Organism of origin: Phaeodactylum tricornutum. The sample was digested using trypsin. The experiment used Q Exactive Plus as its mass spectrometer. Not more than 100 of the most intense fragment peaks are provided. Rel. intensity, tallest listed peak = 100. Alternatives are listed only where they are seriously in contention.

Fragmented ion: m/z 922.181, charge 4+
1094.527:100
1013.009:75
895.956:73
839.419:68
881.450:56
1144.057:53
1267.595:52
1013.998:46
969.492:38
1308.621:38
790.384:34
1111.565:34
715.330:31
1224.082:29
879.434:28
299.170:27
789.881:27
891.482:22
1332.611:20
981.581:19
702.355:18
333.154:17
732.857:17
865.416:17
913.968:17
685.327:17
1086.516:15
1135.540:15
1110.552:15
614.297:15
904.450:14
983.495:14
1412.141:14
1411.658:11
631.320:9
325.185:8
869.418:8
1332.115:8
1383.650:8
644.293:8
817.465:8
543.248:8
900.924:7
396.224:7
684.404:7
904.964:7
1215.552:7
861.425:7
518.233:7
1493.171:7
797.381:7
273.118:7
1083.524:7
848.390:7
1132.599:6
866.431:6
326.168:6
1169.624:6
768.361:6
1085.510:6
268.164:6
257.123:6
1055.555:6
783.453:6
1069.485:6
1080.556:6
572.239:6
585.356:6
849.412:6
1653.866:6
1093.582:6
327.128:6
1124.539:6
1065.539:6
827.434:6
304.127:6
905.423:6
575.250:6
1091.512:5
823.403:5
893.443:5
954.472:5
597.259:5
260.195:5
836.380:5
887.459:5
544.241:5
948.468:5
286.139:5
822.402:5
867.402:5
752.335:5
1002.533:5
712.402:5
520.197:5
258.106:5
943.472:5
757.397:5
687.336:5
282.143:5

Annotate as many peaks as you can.
881.450 (y7) | 1124.539 (y9 +NE) | 1308.621 (y11 +PS) | 732.857 (y12 2+ +R) | 789.881 (y13 2+ +N) | 839.419 (y14 2+ +V) | 895.956 (y15 2+ +I) | 969.492 (y16 2+ +F) | 1013.009 (y17 2+ +S) | 1094.527 (y18 2+ +M(+31.99)) | 1144.057 (y19 2+ +V) | 1224.082 (y20 2+ +C(+57.02)) | 1267.595 (y21 2+ +S) | 1332.115 (y22 2+ +E) | 299.170 (b3 +INA) | 631.320 (b6 +FNA) | 702.355 (b7 +A) | 865.416 (b8 +Y) | 887.459 (y15-NH3 2+) | 1085.510 (y18-H2O 2+) | 1135.540 (y19-NH3 2+) | 1215.552 (y20-NH3 2+) | 282.143 (b3-NH3) | 543.248 (b5-NH3) | 614.297 (b6-NH3) | 685.327 (b7-NH3) | 848.390 (b8-NH3) | 905.423 (b9-NH3) | 257.123 (NAA internal) | 333.154 (NAF internal) | 790.384 (y13 2+ isotope) | 1332.611 (y22 2+ isotope)

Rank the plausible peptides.
1. INAFNAAYGTESC(+57.02)VM(+31.99)SFIVNRPSNEPGFYLER - good

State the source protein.
Multifunctional fusion protein (rbcS, Q9TK51), residues 82 to 113.

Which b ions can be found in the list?
b3, b6, b7 and b8.

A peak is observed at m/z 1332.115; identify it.
Ion: y22 2+. m/z: 1332.115. Corresponds to the last 22 residues (ESCVMSFIVNRPSNEPGFYLER), charge 2+.

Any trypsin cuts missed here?
No site was missed.